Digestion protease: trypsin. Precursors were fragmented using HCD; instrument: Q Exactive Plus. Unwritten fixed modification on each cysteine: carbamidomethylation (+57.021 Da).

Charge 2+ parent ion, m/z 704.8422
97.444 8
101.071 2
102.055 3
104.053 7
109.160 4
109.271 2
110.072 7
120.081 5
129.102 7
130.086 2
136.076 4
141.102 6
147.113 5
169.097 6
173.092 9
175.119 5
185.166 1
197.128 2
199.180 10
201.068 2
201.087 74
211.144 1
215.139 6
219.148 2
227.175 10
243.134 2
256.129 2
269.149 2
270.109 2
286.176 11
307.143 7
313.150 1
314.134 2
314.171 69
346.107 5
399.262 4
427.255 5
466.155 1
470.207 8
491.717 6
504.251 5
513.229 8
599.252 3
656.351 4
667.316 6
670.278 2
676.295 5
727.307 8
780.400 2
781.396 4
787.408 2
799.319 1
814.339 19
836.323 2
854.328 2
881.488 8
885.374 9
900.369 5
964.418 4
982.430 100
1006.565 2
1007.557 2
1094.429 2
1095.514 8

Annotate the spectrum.
y1 (147.11); y2 (307.14); y3 (470.21); y4 (599.25); y6 (727.31); y7 (814.34); y8 (885.37); y9 (982.43); y9(2+) (491.72); y10 (1095.51); b2 (201.09); b3 (314.17); b4 (427.26); y1-H2O (129.10); y1-NH3 (130.09); y9-H2O (964.42); a2 (173.09); a3 (286.18); a4 (399.26); PA-CO internal (141.10); PA internal (169.10); IL-CO internal (199.18); LP internal (211.14); EI-CO internal (215.14); IL internal (227.18); EI internal (243.13); PAS internal (256.13); PASG internal (313.15); PASGAE internal (513.23); immonium E (102.06); immonium Y (136.08)

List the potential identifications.
AEILPASGAEYCK (confidence 0.99)

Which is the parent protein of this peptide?
Trafficking protein particle complex subunit 10 (Trappc10, Q3TLI0), residues 1062 to 1074.

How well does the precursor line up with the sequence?
Calculated m/z 704.8425 implies an error of -0.4 ppm.

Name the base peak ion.
m/z 982.430 is y9: the last 9 residues (PASGAEYCK), charge 1+.

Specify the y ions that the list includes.
y1, y2, y3, y4, y6, y7, y8, y9 and y10.